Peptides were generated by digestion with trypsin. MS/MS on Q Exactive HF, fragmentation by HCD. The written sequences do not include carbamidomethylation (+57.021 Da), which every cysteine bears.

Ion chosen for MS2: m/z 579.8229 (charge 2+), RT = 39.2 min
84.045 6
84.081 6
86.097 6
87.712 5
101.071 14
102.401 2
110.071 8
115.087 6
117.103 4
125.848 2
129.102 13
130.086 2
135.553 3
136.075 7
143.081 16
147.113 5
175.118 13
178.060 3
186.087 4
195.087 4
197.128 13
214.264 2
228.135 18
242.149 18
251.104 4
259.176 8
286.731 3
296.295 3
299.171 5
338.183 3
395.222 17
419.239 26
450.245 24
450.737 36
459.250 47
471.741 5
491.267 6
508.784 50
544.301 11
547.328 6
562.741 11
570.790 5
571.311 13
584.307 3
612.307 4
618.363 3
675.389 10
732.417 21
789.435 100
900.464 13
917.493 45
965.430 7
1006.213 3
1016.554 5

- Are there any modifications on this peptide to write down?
  Nope.

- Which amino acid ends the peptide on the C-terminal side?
  Residue: arginine (R).

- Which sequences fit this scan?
    AAVQGGGAKPFR | 0.99

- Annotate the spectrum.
  Q-NH3 immonium	84.05
K-NH3 immonium	84.08
Q immonium	101.07
a2	115.09
b2	143.08
y1	175.12
internal QG	186.09
internal VQ	228.14
b3	242.15
internal AVQ	299.17
y8++	395.22
y3	419.24
y9-NH3++	450.74
y9++	459.25
y10++	508.78
y11++	544.30
y4	547.33
p-NH3++	571.31
b8	612.31
y5	618.36
y6	675.39
y7	732.42
y8	789.44
y9-NH3	900.46
y9	917.49
y10	1016.55

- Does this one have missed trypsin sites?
  The peptide contains none.

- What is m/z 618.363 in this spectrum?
  The m/z 618.363 peak is y5, meaning the last 5 residues (AKPFR), charge 1+.

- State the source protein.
  Large ribosomal subunit protein uL4 (rplD, A0A9E4T2C1, Candidatus Thiodiazotropha), residues 52 to 63.

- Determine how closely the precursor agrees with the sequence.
  The expected m/z is 579.8225, making the error +0.6 ppm.